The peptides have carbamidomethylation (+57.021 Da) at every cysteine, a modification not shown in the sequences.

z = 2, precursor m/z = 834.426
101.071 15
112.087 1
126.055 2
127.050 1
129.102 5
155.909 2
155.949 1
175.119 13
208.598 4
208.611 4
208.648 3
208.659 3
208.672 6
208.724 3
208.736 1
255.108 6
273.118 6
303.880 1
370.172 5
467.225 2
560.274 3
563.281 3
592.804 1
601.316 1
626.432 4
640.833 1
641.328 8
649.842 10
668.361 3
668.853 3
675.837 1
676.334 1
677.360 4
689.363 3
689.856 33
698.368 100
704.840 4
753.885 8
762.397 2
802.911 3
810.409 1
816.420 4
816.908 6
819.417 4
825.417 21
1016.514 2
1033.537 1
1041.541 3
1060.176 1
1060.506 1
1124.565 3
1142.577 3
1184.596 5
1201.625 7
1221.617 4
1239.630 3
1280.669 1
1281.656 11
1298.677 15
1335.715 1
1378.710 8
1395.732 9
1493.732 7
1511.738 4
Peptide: GSQPPPAAESQSSLRR
Match confidence: 90%
Elemental formula: C68H114N24O25 | Share of listed intensity explained: 76% | Source protein: Band 4.1-like protein 2 (EPB41L2, O43491) | Residues: 46-61 | Species: Homo sapiens
Peak labels: 698.368 [y13++], 689.856 [y13-NH3++], 825.417 [precursor-H2O++], 1298.677 [y12+], 101.071 [Imm-Q], 175.119 [y1+], 1281.656 [y12-NH3+], 649.842 [y12++], 1395.732 [y13+], 1378.710 [y13-NH3+], 641.328 [y12-NH3++], 753.885 [y14-NH3++], 1201.625 [y11+], 1493.732 [b15+], 255.108 [b3-H2O+], 273.118 [b3+], 370.172 [b4+], 1184.596 [y11-NH3+], 689.363 [y13-H2O++], 563.281 [int PPPAAE], 762.397 [y14++], 1016.514 [y9-NH3+], 467.225 [b5+], 112.087 [Imm-R-NH3], 592.804 [y11-NH3++], 127.050 [b2-H2O+], 1280.669 [y12-H2O+], 601.316 [y11++], 1033.537 [y9+], 640.833 [y12-H2O++]

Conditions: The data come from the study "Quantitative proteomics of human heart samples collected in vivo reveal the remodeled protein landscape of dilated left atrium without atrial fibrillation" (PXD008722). Biological source: Homo sapiens. Sample conditions: material: right atrium biopsy; clinical group: mitral valve regurgitation; fraction: 4. Proteins were subjected to digestion with trypsin. The instrument was Q Exactive, and the fragmentation method was HCD.